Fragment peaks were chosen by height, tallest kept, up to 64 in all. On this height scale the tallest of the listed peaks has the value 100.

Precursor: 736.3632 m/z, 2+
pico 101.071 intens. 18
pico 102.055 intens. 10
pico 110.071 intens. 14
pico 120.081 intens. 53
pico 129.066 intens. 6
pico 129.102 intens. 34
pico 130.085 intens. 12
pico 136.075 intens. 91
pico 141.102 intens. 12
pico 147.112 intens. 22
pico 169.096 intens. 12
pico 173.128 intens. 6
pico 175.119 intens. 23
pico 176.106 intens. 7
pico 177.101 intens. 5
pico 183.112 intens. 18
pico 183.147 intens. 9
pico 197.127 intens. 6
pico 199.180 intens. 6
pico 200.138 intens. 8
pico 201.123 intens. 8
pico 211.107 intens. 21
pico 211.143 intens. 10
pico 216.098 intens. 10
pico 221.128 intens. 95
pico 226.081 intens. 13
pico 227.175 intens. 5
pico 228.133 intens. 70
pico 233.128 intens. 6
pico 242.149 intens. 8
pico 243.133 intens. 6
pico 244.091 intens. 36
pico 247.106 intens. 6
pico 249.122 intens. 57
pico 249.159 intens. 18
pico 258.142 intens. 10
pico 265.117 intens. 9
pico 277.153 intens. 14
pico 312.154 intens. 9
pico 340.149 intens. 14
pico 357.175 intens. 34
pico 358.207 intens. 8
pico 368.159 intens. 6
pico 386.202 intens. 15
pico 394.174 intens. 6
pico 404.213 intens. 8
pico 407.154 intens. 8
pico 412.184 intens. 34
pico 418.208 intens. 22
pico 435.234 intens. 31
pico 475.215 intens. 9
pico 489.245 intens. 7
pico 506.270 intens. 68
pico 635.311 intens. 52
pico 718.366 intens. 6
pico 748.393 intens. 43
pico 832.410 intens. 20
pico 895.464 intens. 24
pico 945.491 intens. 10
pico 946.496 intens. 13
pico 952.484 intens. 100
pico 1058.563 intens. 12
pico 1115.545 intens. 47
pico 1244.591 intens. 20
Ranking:
1) INEYGFIEAPYR: 99%
Mods: none
Molecular formula: C69H98N16O20
Theoretical neutral mass: 1470.7143 Da
Share of listed intensity explained: 60%
Bonds covered: 9 of 11
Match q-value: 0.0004
Order not shown by the fragments: I1-N2, P10-Y11
Assigned peaks:
pico 101.071 intens. 18 "n/a"
pico 102.055 intens. 10 "Imm-E"
pico 110.071 intens. 14 "n/a"
pico 120.081 intens. 53 "Imm-F"
pico 129.066 intens. 6 "n/a"
pico 129.102 intens. 34 "n/a"
pico 130.085 intens. 12 "n/a"
pico 136.075 intens. 91 "Imm-Y"
pico 141.102 intens. 12 "internal AP-CO"
pico 147.112 intens. 22 "n/a"
pico 169.096 intens. 12 "internal AP"
pico 173.128 intens. 6 "n/a"
pico 175.119 intens. 23 "y1"
pico 176.106 intens. 7 "n/a"
pico 177.101 intens. 5 "n/a"
pico 183.112 intens. 18 "n/a"
pico 183.147 intens. 9 "n/a"
pico 197.127 intens. 6 "n/a"
pico 199.180 intens. 6 "n/a"
pico 200.138 intens. 8 "a2"
pico 201.123 intens. 8 "n/a"
pico 211.107 intens. 21 "b2-NH3"
pico 211.143 intens. 10 "n/a"
pico 216.098 intens. 10 "internal NE-CO"
pico 221.128 intens. 95 "n/a"
pico 226.081 intens. 13 "internal NE-H2O"
pico 227.175 intens. 5 "n/a"
pico 228.133 intens. 70 "b2"
pico 233.128 intens. 6 "n/a"
pico 242.149 intens. 8 "n/a"
pico 243.133 intens. 6 "internal IE"
pico 244.091 intens. 36 "internal NE"
pico 247.106 intens. 6 "n/a"
pico 249.122 intens. 57 "n/a"
pico 249.159 intens. 18 "n/a"
pico 258.142 intens. 10 "n/a"
pico 265.117 intens. 9 "n/a"
pico 277.153 intens. 14 "n/a"
pico 312.154 intens. 9 "n/a"
pico 340.149 intens. 14 "b3-NH3"
pico 357.175 intens. 34 "b3"
pico 358.207 intens. 8 "n/a"
pico 368.159 intens. 6 "internal YGF"
pico 386.202 intens. 15 "n/a"
pico 394.174 intens. 6 "n/a"
pico 404.213 intens. 8 "n/a"
pico 407.154 intens. 8 "internal NEY"
pico 412.184 intens. 34 "n/a"
pico 418.208 intens. 22 "y3-NH3"
pico 435.234 intens. 31 "y3"
pico 475.215 intens. 9 "n/a"
pico 489.245 intens. 7 "y4-NH3"
pico 506.270 intens. 68 "y4"
pico 635.311 intens. 52 "y5"
pico 718.366 intens. 6 "n/a"
pico 748.393 intens. 43 "y6"
pico 832.410 intens. 20 "n/a"
pico 895.464 intens. 24 "y7"
pico 945.491 intens. 10 "n/a"
pico 946.496 intens. 13 "n/a"
pico 952.484 intens. 100 "y8"
pico 1058.563 intens. 12 "n/a"
pico 1115.545 intens. 47 "y9"
pico 1244.591 intens. 20 "y10"

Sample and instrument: Cleavage enzyme: trypsin. Instrument: Q Exactive. Peaks come from MaxQuant's processed lists, in which most multiply charged fragments are given as 1+.